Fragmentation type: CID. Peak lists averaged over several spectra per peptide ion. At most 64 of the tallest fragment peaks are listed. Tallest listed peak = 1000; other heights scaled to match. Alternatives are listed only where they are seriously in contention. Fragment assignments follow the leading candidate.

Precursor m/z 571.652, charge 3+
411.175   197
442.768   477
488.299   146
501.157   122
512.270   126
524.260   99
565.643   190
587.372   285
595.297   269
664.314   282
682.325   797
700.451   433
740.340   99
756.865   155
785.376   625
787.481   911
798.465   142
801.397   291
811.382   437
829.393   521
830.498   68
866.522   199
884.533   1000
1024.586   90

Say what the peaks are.
488.299	y_4
587.372	y_5
700.451	y_6
787.481	y_7
884.533	y_8
442.768	y_8²⁺
411.175	b_3
524.260	b_4
595.297	b_5
682.325	b_6
829.393	b_7
866.522	y_8-H2O
664.314	b_6-H2O
811.382	b_7-H2O
801.397	a_7
565.643	parent-H2O³⁺
512.270	internal PSLVD

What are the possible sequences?
LC(cam)HLASFPSLVDLLK
Confidence: very strong

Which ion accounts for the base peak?
Ion y_8 is the peak at m/z 884.533: the last 8 residues (PSLVDLLK), charge 1+.